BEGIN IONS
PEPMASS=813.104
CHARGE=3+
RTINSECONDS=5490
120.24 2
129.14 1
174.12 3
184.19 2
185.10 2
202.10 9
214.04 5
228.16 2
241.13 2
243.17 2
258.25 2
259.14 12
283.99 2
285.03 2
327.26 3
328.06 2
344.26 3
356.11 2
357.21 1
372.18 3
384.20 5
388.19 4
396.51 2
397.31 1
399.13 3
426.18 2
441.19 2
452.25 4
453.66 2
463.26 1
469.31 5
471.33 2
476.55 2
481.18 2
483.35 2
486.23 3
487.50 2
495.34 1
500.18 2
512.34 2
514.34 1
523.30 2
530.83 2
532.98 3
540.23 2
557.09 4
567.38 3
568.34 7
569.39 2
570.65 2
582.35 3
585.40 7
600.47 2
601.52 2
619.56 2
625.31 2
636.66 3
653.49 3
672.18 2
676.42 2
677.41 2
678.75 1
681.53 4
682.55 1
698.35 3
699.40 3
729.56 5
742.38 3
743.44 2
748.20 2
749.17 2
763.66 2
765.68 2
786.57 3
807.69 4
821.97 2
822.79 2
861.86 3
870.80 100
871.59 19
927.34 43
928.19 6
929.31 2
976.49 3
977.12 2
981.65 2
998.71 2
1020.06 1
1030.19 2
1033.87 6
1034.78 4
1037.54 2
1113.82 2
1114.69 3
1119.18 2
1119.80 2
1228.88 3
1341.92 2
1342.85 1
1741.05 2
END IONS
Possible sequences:
  NSGLNVIPADDLDDAAQKIVAAVK (confidence 99%)
Theoretical neutral mass: 2436.2860 Da; Intensity explained: 52%; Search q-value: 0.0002; Precursor neutral mass: 2436.290 Da
Matched peaks:
m/z 388.19: y4
m/z 1228.88: y12
m/z 786.57: y15 2+
m/z 821.97: y16 2+
m/z 870.80: y17 2+
m/z 927.34: y18 2+
m/z 1033.87: y20 2+
m/z 202.10: b2
m/z 259.14: b3
m/z 372.18: b4
m/z 486.23: b5
m/z 585.40: b6
m/z 698.35: b7
m/z 228.16: y2-H2O
m/z 582.35: y6-H2O
m/z 184.19: b2-H2O
m/z 241.13: b3-H2O
m/z 567.38: b6-H2O
m/z 568.34: b6-NH3
m/z 174.12: a2
m/z 569.39: b6-NH3 M+1

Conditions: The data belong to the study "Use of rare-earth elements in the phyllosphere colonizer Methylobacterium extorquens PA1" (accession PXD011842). Taxon: Methylorubrum extorquens PA1. Recorded for this sample: strain: PA1; material: bacterial cells. Peptides were generated by digestion with trypsin. Data were collected with HCD fragmentation on Orbitrap Fusion. Fragment tolerance: 0.5 m/z.